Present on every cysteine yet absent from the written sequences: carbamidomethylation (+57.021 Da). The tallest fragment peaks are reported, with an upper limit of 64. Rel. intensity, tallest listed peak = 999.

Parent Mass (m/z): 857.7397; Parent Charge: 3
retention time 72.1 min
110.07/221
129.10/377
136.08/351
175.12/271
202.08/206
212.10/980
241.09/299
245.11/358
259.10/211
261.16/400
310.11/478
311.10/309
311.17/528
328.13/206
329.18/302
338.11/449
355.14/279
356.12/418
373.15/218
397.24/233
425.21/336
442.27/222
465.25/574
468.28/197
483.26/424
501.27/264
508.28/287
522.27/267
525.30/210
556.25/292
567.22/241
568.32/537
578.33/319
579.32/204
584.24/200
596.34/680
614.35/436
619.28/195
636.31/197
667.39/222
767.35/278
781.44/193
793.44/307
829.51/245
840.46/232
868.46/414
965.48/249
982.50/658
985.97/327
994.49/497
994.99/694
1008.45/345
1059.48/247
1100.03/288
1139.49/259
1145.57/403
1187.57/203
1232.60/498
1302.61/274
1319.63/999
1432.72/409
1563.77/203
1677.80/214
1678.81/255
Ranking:
- GGSGNPNPNVNMLSSYNSNVGHIKN: very high
Mods: none
Elemental formula: C106H167N35O38S
Calculated monoisotopic mass: 2570.1932 Da
Precursor error: +1.6 ppm
Explained intensity: 61%
Backbone bonds with an ion: 16 of 24
Taxon: Saccharomyces cerevisiae
Measured neutral mass: 2570.197 Da
Order not fixed by the main ion series: G1-S3, P6-N7, P8-V10, G21-I23, K24-N25
Assigned peaks:
110.07/221 [immonium H]
129.10/377 [?]
136.08/351 [immonium Y]
175.12/271 [?]
202.08/206 [b3]
212.10/980 [int(NP)]
241.09/299 [b4-18]
245.11/358 [?]
259.10/211 [b4]
261.16/400 [y2]
310.11/478 [?]
311.10/309 [?]
311.17/528 [int(PNV)]
328.13/206 [?]
329.18/302 [?]
338.11/449 [?]
355.14/279 [b5-18]
356.12/418 [b5-17]
373.15/218 [b5]
397.24/233 [?]
425.21/336 [int(NPNV)]
442.27/222 [?]
465.25/574 [?]
468.28/197 [?]
483.26/424 [?]
501.27/264 [?]
508.28/287 [?]
522.27/267 [int(PNPNV)]
525.30/210 [?]
556.25/292 [int(PNVNM)]
567.22/241 [b7-17]
568.32/537 [y5]
578.33/319 [?]
579.32/204 [?]
584.24/200 [b7]
596.34/680 [?]
614.35/436 [?]
619.28/195 [?]
636.31/197 [int(PNPNVN)]
667.39/222 [y6]
767.35/278 [?]
781.44/193 [y7]
793.44/307 [?]
829.51/245 [?]
840.46/232 [?]
868.46/414 [y8]
965.48/249 [y9-17]
982.50/658 [y9]
985.97/327 [y18-17^2]
994.49/497 [y18^2]
994.99/694 [y18^2 isotope]
1008.45/345 [b11]
1059.48/247 [?]
1100.03/288 [y20^2]
1139.49/259 [b12]
1145.57/403 [y10]
1187.57/203 [?]
1232.60/498 [y11]
1302.61/274 [y12-17]
1319.63/999 [y12]
1432.72/409 [y13]
1563.77/203 [y14]
1677.80/214 [y15]
1678.81/255 [y15 isotope]

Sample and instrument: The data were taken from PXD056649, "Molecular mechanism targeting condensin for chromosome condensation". The sample was obtained from Saccharomyces cerevisiae. Crosslinking mass spectrometry of recombinant budding yeast proteins to map how the shugoshin Sgo1 binds the condensin subunit Ycg1. Full-length Sgo1 with the condensin holo-complex, and an Sgo1 fragment (350-590) with a Ycg1-Brn1 subcomplex, were crosslinked with BS3 or EDC and the crosslinked bands were digested and analysed. Recorded for this sample: material: recombinant full-length Sgo1 with condensin holo-complex; treatment: BS3 crosslinking; extract: gel band, GluC then trypsin digest. For digestion, trypsin was used. The spectra were recorded on Orbitrap Fusion Lumos.